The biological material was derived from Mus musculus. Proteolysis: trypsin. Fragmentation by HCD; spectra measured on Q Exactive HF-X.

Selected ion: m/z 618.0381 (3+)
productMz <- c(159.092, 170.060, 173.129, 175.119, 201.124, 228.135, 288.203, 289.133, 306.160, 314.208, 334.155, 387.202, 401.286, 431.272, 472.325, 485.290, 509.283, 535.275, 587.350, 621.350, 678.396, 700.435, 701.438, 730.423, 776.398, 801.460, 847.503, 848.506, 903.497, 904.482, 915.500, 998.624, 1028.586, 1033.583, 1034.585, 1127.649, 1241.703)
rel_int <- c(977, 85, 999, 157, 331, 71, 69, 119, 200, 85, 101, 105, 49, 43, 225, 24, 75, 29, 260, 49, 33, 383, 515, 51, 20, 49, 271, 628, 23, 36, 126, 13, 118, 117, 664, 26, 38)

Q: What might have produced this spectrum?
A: SLLALINVLNALADAKGR (99%)

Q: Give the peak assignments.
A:
173.13 → a2
201.12 → b2
175.12 → y1
915.50 → y9
1028.59 → y10
314.21 → b3
730.42 → y7
801.46 → y8
621.35 → y12²⁺
431.27 → y4
1241.70 → y12
1127.65 → y11
Probably co-isolated: SIWFLDALIR (2+), giving y2 288.20, b3 387.20, y3 401.29, y4 472.33, y5 587.35, y6 700.44, y7 847.50, y8 1033.58